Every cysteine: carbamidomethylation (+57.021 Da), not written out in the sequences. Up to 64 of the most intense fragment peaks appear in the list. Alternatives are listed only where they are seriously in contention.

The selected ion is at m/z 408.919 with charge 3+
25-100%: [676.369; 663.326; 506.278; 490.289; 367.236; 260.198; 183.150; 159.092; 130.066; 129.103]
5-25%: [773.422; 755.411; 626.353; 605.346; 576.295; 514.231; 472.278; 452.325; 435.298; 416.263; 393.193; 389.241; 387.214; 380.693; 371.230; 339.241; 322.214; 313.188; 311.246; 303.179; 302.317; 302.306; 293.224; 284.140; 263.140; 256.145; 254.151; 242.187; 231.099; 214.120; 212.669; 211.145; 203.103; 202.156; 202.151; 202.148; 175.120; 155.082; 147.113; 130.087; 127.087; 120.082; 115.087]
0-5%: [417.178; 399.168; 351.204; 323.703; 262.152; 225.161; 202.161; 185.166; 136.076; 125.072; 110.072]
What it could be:
#1 LKPIPWTELK - 99%
Modified residues: none
Molecular formula: C60H97N13O14
Theoretical neutral mass: 1223.7278 Da
Bond coverage: 8 of 9
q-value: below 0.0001
Protein: NACHT, LRR and PYD domains-containing protein 9 (NLRP9, Q288C4)
Location: 39-48
Residues whose order the peaks leave open: L1-K2
Annotation: 129.103 is y1-H2O+, 130.087 is y1-NH3+, 147.113 is y1+, 159.092 is imm. W, 225.161 is b2-NH3+, 242.187 is b2+, 260.198 is y2+, 311.246 is a3+, 322.214 is b3-NH3+, 339.241 is b3+, 371.230 is y3-H2O+, 387.214 is y6++, 389.241 is y3+, 399.168 is int. WTE-H2O, 417.178 is int. WTE, 435.298 is b4-NH3+, 452.325 is b4+, 472.278 is y4-H2O+, 490.289 is y4+, 514.231 is int. PWTE, 676.369 is y5+, 755.411 is y6-H2O+, 773.422 is y6+

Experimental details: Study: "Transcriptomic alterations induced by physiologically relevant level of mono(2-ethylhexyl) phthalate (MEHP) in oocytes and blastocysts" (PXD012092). Sampled organism(s): Bos taurus. Pooled oocytes lysed in 8 M urea, reduced, alkylated, trypsin digested, desalted on Oasis HLB; nanoAcquity UPLC with a T3 HSS C18 column and a 155 min gradient; Q Exactive HF, DDA Top20. Experimental condition: material: in vitro matured oocytes (pool of 200). The proteins underwent trypsin digestion.